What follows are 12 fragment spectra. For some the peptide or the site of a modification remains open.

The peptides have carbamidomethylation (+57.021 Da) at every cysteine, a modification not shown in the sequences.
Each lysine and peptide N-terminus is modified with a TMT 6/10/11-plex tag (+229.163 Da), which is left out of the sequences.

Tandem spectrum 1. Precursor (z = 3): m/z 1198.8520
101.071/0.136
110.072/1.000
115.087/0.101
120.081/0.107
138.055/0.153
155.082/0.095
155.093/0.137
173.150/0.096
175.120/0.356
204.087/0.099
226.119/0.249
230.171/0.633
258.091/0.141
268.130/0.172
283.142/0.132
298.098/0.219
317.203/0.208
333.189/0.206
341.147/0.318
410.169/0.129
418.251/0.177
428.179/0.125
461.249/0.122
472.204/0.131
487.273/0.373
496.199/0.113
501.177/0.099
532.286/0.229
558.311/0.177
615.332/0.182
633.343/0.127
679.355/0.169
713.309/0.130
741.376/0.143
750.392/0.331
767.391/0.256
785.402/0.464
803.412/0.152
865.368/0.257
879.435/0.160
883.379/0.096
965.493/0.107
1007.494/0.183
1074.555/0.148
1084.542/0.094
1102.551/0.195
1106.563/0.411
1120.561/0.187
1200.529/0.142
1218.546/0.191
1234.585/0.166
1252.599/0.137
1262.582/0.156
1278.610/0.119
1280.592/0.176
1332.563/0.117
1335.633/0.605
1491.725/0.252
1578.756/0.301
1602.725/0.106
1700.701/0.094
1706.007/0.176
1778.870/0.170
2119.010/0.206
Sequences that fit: {"STS[Phospho]AGSTPT[Phospho]HCPQDSLSGVGGDVQEAFAQGTR": "75%", "STS[Phospho]AGST[Phospho]PTHCPQDSLSGVGGDVQEAFAQGTR": "10%"}
Same sequence; the site is what is uncertain.
Ion assignments for the leading candidate: imm Q (101.071); imm H (110.072); imm F (120.081); y1 (175.120); internal PQ (226.119); whole tag (230.171); internal CP (258.091); internal HC (298.098); b1 (317.203); y3 (333.189); internal PQD (341.147); b2 (418.251); internal PQDS (428.179); y4 (461.249); internal DVQE (472.204); b3-H3PO4 (487.273); internal CPQD (501.177); y5 (532.286); b4-H3PO4 (558.311); b5-H3PO4 (615.332); y6 (679.355); b5 (713.309); y7 (750.392); b7-H3PO4 (803.412); y8 (879.435); b7-H2O (883.379); y9 (1007.494); y10 (1106.563); b10-H3PO4 (1218.546); y12 (1278.610); y13 (1335.633); y15 (1491.725); y16 (1578.756); y18 (1778.870); y21 (2119.010)

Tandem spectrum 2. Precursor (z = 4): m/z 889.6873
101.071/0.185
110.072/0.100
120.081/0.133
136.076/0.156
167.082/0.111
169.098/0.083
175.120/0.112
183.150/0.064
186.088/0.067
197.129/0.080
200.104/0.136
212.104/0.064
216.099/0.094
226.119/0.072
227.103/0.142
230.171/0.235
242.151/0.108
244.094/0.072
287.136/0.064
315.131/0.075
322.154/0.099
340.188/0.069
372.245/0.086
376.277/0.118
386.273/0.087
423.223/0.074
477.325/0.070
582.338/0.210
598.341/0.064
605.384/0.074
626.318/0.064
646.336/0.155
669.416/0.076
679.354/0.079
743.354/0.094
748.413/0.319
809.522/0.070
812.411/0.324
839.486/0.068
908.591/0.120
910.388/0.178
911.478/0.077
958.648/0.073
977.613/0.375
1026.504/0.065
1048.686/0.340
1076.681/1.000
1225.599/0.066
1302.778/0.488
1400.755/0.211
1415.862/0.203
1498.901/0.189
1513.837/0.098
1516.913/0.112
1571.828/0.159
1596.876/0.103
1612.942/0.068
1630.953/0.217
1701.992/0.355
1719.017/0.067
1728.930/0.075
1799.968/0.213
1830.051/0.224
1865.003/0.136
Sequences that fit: {"RPVVGAVS[Phospho]VPELTNAQLQAQDYPS[Phospho]PNIM[Oxidation]R": "99%"}
Chemical formula: C145[13C]4H246N41[15N]O52P2S
Theoretical neutral mass: 3554.7197 Da
Bond coverage: 11 of 28
Ion assignments: imm Q (101.071); imm Y (136.076); y1 (175.120); internal NA (186.088); internal PV (197.129); internal AQ (200.104); internal PN (212.104); internal TN (216.099); internal PE (227.103); whole tag (230.171); internal QL (242.151); internal QD (244.094); internal TNA (287.136); internal AQD (315.131); y2 (322.154); internal PEL (340.188); b1 (386.273); y5-CH4SO (582.338); internal PELTNA (626.318); y5 (646.336); b12-H2O 2+ (748.413); b6 (809.522); y7-H3PO4 (812.411); b7 (908.591); y7 (910.388); b8-H3PO4 (977.613); b9-H3PO4 (1076.681); b11-H3PO4 (1302.778); b11 (1400.755); b12-H3PO4 (1415.862); b12 (1513.837); b13-H3PO4 (1516.913); b13-H2O (1596.876); b14-H3PO4 (1630.953); b15-H3PO4 (1701.992); b14 (1728.930); b15 (1799.968); b16-H3PO4 (1830.051)

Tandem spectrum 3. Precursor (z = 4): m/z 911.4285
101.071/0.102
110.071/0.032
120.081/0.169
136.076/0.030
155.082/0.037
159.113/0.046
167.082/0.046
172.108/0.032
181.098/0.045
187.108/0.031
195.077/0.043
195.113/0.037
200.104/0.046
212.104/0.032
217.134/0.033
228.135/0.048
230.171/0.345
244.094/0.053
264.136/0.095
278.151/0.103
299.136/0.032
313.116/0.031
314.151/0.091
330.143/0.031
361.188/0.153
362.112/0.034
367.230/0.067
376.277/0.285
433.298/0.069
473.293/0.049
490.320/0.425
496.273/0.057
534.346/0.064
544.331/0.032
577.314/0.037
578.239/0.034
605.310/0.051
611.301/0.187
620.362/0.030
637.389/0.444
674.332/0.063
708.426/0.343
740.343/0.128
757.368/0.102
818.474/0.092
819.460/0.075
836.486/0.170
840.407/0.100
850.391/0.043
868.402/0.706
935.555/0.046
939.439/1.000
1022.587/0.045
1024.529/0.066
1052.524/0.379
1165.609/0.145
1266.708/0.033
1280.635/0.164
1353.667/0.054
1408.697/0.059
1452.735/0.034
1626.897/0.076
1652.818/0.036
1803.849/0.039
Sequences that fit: {"HEDEQALLDQNSQT[Phospho]PPPS[Phospho]PFSVQAFNK": "65%", "HEDEQALLDQNS[Phospho]QTPPPS[Phospho]PFSVQAFNK": "25%", "HEDEQALLDQNS[Phospho]QT[Phospho]PPPSPFSVQAFNK": "10%"}
Same sequence; the site is what is uncertain.
Ion assignments for the leading candidate: imm Q (101.071); imm H (110.071); imm F (120.081); internal SV-CO (159.113); internal QA-CO (172.108); internal SV (187.108); internal PP (195.113); internal QA (200.104); internal VQ (228.135); whole tag (230.171); internal DQ (244.094); internal QNS (330.143); internal PPS[Phospho] (362.112); b1 (367.230); y1 (376.277); y2-NH3 (473.293); y2 (490.320); b2 (496.273); b3 (611.301); y3-NH3 (620.362); y3 (637.389); y4 (708.426); b4 (740.343); y11-NH3 2+ (757.368); y5-NH3 (819.460); y5 (836.486); a5 (840.407); b5-H2O (850.391); b5 (868.402); y6 (935.555); b6 (939.439); y7 (1022.587); a7 (1024.529); b7 (1052.524); b8 (1165.609); y9 (1266.708); b9 (1280.635); b10 (1408.697); y13-H3PO4 (1626.897)

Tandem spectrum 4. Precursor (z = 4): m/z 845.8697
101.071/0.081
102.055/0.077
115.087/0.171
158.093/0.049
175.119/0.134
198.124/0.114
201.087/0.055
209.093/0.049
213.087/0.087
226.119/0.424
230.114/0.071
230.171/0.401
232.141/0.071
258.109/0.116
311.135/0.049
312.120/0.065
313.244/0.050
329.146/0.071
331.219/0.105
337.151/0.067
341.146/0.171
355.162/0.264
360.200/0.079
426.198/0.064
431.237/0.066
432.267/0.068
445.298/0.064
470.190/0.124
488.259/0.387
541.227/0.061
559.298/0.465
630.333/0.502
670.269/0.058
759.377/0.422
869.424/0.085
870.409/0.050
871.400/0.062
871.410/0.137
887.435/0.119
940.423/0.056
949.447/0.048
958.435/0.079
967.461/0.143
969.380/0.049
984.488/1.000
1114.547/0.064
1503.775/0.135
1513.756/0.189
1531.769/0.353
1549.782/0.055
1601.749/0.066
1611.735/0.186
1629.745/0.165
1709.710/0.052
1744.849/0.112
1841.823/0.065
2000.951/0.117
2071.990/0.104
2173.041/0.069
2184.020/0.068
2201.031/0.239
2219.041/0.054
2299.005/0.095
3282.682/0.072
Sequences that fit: {"TTES[Phospho]GS[Phospho]DSESKPDQEAEPQEAAGAQGR": "50%", "TTES[Phospho]GSDS[Phospho]ESKPDQEAEPQEAAGAQGR": "20%", "TTES[Phospho]GSDSES[Phospho]KPDQEAEPQEAAGAQGR": "15%"}
Same sequence; the site is what is uncertain.
Ion assignments for the leading candidate: imm Q (101.071); imm E (102.055); y1-NH3 (158.093); y1 (175.119); internal PQ-CO (198.124); internal EA (201.087); internal PD (213.087); internal PQ (226.119); internal QE-CO (230.114); whole tag (230.171); y2 (232.141); internal QE (258.109); internal QEA-H2O (311.135); internal QEA (329.146); b1 (331.219); internal EPQ-H2O (337.151); internal PDQ (341.146); internal EPQ (355.162); y3 (360.200); internal AEPQ (426.198); y4 (431.237); b2 (432.267); internal SK (445.298); internal PDQE (470.190); y5 (488.259); internal PDQEA (541.227); y6 (559.298); y7 (630.333); internal PDQEAE (670.269); y8 (759.377); y9-H2O (869.424); y9-NH3 (870.409); y9 (887.435); y10-NH3 (967.461); b7-H3PO4 (969.380); y10 (984.488); b11-H3PO4 (1629.745); b11-H2O (1709.710); b13-H3PO4 (1841.823); b17-H3PO4 (2299.005)

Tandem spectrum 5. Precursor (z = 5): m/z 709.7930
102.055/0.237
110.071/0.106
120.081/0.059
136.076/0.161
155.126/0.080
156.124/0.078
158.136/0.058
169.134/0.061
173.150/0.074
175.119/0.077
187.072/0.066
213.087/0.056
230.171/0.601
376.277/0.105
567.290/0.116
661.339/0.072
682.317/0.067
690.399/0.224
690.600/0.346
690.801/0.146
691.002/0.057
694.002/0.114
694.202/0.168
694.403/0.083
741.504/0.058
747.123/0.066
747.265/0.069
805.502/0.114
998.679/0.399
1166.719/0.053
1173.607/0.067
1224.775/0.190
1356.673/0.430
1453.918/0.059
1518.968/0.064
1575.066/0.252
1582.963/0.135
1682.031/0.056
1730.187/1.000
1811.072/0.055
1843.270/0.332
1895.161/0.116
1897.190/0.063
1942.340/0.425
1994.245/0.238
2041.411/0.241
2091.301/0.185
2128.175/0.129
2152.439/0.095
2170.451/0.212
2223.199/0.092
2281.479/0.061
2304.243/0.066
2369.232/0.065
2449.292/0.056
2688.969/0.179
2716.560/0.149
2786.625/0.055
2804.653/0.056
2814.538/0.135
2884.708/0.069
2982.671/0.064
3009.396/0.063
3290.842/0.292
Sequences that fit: {"AASSDQLRDNS[Phospho]PPPAFKPEPPKAK": "90%"}
Chemical formula: C144[13C]16H259N36[15N]4O47P
Theoretical neutral mass: 3543.9262 Da
Bond coverage: 8 of 23
Ion assignments: imm E (102.055); imm F (120.081); whole tag (230.171); y1 (376.277); b5 (661.339); y5 (998.679); b9 (1173.607); y7 (1224.775); b11-H3PO4 (1356.673); y11 (1897.190); y12 (1994.245); y13 (2091.301); b17-H3PO4 (2223.199); b19-H3PO4 (2449.292); y19-H3PO4 (2786.625)

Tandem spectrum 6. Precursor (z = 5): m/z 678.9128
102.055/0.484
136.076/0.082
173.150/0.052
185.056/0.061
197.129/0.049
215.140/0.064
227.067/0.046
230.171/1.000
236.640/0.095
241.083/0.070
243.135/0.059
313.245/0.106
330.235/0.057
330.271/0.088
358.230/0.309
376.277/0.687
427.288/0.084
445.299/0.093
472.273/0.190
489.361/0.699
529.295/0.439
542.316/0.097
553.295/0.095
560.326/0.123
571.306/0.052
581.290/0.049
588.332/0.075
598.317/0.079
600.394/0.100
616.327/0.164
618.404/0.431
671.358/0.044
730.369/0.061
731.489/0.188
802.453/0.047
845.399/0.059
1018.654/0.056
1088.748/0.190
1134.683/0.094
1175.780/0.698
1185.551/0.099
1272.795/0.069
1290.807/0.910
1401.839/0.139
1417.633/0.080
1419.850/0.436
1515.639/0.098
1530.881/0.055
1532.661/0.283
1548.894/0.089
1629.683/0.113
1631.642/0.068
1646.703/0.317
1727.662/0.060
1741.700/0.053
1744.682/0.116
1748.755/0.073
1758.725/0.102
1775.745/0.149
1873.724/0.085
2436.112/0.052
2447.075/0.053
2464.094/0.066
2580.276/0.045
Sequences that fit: {"QNGSNDS[Phospho]DRYS[Phospho]DNEEDSKIELK": "60%", "QNGSNDS[Phospho]DRY[Phospho]SDNEEDSKIELK": "30%", "QNGSNDSDRY[Phospho]S[Phospho]DNEEDSKIELK": "10%"}
Same sequence; the site is what is uncertain.
Ion assignments for the leading candidate: imm E (102.055); imm Y (136.076); internal IE-CO (215.140); whole tag (230.171); internal IE (243.135); a1 (330.235); b1 (358.230); y1 (376.277); internal SK-H2O (427.288); internal SK (445.299); b2 (472.273); y2 (489.361); b3 (529.295); internal DSK-H2O (542.316); internal DSK (560.326); a4 (588.332); b4-H2O (598.317); y3-H2O (600.394); b4 (616.327); y3 (618.404); b5 (730.369); y4 (731.489); b6 (845.399); y5 (1088.748); y6 (1175.780); b9-H3PO4 (1185.551); y7-H2O (1272.795); y7 (1290.807); y8-H2O (1401.839); y8 (1419.850); y9-H2O (1530.881); y9 (1548.894); b13-H3PO4 (1744.682); b14-H3PO4 (1873.724)

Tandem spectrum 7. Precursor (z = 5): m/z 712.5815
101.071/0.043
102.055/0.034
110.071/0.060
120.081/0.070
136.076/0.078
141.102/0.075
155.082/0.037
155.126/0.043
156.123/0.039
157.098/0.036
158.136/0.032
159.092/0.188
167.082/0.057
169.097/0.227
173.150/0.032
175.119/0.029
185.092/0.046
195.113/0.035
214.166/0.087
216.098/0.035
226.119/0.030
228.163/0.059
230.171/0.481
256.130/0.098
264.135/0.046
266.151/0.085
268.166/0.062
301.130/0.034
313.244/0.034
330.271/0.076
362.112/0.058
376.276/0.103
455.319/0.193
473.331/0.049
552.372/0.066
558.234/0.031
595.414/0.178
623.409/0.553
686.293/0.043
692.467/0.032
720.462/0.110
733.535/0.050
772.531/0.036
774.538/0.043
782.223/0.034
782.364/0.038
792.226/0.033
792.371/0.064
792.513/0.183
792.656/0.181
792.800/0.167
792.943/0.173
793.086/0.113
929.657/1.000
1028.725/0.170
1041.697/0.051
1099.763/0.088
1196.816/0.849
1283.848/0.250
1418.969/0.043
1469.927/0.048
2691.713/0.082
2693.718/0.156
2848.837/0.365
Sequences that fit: no confident match

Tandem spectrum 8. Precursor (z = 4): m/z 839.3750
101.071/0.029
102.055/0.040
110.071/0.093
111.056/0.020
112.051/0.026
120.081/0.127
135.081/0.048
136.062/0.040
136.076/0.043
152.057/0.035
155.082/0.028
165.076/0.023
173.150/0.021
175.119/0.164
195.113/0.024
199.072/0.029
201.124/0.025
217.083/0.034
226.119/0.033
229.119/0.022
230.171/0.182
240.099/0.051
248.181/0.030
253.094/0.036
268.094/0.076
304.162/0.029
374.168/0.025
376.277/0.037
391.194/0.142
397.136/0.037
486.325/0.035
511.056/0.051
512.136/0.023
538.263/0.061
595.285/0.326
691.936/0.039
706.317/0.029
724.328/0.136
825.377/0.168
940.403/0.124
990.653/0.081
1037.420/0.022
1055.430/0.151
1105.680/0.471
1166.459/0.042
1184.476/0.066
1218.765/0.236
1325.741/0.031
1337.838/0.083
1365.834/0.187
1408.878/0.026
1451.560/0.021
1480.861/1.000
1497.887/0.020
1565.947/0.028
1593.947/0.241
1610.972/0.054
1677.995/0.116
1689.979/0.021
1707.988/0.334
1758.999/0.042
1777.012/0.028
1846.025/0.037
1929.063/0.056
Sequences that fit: no reliable match

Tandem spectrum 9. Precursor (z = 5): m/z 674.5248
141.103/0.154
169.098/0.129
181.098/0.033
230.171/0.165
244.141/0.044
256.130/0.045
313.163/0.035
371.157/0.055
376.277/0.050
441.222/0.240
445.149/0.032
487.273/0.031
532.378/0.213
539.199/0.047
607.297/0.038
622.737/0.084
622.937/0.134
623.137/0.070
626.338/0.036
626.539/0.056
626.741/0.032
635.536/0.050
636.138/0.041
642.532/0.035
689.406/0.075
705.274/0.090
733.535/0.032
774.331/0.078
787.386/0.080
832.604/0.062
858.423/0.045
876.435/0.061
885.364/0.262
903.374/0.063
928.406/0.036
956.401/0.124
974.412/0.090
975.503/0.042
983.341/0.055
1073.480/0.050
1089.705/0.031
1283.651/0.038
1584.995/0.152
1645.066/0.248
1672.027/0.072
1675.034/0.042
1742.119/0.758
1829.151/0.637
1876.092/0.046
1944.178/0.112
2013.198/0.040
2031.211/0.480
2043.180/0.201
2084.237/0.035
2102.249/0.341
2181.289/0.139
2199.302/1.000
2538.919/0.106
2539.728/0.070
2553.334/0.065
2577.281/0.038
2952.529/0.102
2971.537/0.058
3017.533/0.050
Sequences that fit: unassigned

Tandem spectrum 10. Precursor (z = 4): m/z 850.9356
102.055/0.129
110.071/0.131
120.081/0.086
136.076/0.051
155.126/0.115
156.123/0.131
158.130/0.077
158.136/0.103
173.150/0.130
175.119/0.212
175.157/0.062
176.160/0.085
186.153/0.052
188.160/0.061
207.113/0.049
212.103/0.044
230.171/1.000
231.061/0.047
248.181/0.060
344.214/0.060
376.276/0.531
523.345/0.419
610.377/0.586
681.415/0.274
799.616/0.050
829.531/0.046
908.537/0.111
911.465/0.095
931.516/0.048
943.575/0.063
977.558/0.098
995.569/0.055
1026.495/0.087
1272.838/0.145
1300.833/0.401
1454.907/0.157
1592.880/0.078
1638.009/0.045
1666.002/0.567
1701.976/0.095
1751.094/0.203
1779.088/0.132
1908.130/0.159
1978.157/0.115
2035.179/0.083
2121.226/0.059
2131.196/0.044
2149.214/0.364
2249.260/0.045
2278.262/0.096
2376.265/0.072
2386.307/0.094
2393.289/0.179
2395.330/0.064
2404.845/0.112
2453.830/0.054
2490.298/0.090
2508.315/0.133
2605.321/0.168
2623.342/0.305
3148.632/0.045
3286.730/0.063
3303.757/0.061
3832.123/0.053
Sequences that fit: {"NQKNKPGPNIES[Phospho]GNEDDDASFK": "99%"}
Chemical formula: C131[13C]16H235N34[15N]4O51P
Theoretical neutral mass: 3399.7119 Da
Bond coverage: 14 of 21
Ion assignments: imm E (102.055); imm F (120.081); internal PN (212.103); whole tag (230.171); internal DD (231.061); b1 (344.214); y1 (376.276); y2 (523.345); y3 (610.377); y4 (681.415); b3 (829.531); y6 (911.465); b4 (943.575); y7 (1026.495); a5 (1272.838); b5 (1300.833); b7 (1454.907); a9 (1638.009); b9 (1666.002); a10 (1751.094); b10 (1779.088); b11 (1908.130)

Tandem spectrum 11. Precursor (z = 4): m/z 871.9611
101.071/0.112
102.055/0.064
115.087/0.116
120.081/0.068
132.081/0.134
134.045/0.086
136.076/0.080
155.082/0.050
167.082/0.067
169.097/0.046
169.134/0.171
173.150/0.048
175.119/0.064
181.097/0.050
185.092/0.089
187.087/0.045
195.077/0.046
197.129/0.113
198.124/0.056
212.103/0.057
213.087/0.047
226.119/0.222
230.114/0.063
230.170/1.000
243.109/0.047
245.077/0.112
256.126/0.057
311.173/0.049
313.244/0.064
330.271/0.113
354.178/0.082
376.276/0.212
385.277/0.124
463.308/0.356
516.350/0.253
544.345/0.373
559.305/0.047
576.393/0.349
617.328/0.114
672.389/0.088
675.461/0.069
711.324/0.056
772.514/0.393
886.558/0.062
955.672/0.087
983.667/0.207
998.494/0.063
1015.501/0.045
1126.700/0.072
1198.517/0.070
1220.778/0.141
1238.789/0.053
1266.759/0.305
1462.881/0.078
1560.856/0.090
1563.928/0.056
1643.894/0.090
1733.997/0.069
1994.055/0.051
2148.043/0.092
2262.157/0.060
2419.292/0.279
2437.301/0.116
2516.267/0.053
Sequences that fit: no peptide assigned

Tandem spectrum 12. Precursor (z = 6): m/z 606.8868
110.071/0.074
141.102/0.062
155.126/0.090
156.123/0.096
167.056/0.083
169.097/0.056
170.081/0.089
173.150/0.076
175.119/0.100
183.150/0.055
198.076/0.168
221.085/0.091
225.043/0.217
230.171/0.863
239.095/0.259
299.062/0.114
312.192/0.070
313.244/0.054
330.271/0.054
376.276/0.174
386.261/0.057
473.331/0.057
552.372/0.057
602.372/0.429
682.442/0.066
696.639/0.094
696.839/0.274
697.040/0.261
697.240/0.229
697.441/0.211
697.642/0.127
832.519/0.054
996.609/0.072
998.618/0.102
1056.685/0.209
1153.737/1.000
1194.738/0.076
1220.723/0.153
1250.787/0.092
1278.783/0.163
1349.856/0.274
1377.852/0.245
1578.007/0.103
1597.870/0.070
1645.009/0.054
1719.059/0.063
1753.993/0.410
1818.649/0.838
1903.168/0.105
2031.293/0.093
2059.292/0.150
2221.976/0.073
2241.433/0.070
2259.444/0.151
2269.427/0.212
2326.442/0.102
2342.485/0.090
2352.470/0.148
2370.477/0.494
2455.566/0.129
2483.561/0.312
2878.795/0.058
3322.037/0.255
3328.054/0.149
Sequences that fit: {"SKSCKVPGLGKPLTLPPKPEK": "98%"}
Chemical formula: C150[13C]24H297N33[15N]6O40S
Theoretical neutral mass: 3635.2753 Da
Bond coverage: 10 of 20
Ion assignments: whole tag (230.171); internal PLT (312.192); y1 (376.276); internal PPK (552.372); y3 (602.372); internal PGLGK (682.442); y5 (1056.685); y6 (1153.737); a5 (1250.787); b5 (1278.783); y8-H2O (1349.856); b6 (1377.852); y10 (1578.007); b9 (1645.009); precursor 2+ (1818.649); a11 (2031.293); b11 (2059.292); y15-H2O (2241.433); y15 (2259.444); b13 (2269.427); a14 (2342.485); b14-H2O (2352.470); b14 (2370.477); a15 (2455.566); b15 (2483.561)

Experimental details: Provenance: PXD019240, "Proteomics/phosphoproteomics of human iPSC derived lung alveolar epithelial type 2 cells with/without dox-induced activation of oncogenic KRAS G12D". Species: Homo sapiens. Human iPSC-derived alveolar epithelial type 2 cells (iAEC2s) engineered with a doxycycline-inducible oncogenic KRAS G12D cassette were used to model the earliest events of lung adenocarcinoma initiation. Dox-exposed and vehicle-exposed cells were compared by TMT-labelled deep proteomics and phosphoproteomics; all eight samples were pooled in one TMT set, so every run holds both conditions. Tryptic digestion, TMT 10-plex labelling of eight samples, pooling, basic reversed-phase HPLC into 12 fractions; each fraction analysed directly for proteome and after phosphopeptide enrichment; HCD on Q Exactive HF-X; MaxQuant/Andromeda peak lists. enzyme=trypsin. The experiment used Q Exactive HF-X as its mass spectrometer. Fragment peaks have been charge-reduced to 1+ wherever their charge could be determined.